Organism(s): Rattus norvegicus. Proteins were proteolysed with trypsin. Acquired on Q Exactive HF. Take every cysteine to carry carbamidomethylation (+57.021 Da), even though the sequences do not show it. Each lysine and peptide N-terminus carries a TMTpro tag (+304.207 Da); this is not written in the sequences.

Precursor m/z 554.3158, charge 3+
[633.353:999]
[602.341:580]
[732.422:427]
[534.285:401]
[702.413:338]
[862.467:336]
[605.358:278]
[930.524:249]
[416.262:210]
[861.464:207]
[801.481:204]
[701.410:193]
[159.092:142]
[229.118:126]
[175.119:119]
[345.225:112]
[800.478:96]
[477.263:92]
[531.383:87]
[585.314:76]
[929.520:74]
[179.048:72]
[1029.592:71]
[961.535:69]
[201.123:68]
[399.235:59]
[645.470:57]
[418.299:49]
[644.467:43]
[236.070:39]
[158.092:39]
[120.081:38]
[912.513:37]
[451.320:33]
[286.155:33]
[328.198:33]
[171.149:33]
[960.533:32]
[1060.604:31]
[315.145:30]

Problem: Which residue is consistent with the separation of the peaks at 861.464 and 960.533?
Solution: It works out to 99.069, which fits valine (V) (residue mass 99.068).

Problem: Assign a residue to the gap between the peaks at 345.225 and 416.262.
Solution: Peak-to-peak difference 71.037; matches alanine (A), residue mass 71.037.

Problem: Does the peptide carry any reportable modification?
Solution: Nope.

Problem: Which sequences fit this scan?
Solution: GDGVVEVVWAGLR
How sure: 0.99
Alternatives: none

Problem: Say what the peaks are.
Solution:
158.092	y1-NH3
159.092	immonium W
175.119	y1
201.123	int(VE-CO)
229.118	int(VE)
286.155	int(VW)
315.145	int(WAG)
328.198	y3-NH3
345.225	y3
399.235	y4-NH3
416.262	y4
477.263	b2
534.285	b3
585.314	y5-NH3
602.341	y5
605.358	a4
633.353	b4
701.410	y6
732.422	b5
800.478	y7
861.464	b6
929.520	y8
960.533	b7